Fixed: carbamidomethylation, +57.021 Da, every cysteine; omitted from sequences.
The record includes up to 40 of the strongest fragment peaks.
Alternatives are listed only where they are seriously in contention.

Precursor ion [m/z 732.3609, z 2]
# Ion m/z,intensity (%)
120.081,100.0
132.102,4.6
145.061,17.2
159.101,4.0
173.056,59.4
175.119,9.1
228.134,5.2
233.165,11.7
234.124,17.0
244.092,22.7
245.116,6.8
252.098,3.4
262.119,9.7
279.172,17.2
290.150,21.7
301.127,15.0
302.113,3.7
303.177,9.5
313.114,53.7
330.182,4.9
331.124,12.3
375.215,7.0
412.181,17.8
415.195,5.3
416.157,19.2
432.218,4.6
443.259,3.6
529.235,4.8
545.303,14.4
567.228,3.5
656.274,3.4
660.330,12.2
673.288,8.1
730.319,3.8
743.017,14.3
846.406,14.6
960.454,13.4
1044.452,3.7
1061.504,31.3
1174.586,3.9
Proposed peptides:
  [+43.0058]-EASVNWDILNFL, probability 90%
Modified residues: carbamylation on the N-terminus | Elemental formula: C67H98N16O21 | Mass error: -1.4 ppm | Backbone bonds with an ion: 6 of 11 | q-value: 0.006 | Order taken from the database: V4-W6, D7-N10
Assignments: 132.102 = y1; 279.172 = y2; 173.056 = b1; 244.092 = b2; 331.124 = b3; 730.319 = b6; 313.114 = b3-H2O; 412.181 = b4-H2O; 145.061 = a1; 228.134 = internal-LN; 234.124 = internal-NF-CO; 262.119 = internal-NF; 301.127 = internal-NW; 302.113 = internal-WD; 415.195 = internal-WDI; 416.157 = internal-NWD; 120.081 = imm F

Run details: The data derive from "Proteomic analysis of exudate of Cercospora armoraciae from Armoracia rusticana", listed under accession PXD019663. The biological material was derived from Cercospora armoraciae. Proteins were subjected to digestion with trypsin. The spectra were recorded on Orbitrap Fusion Lumos.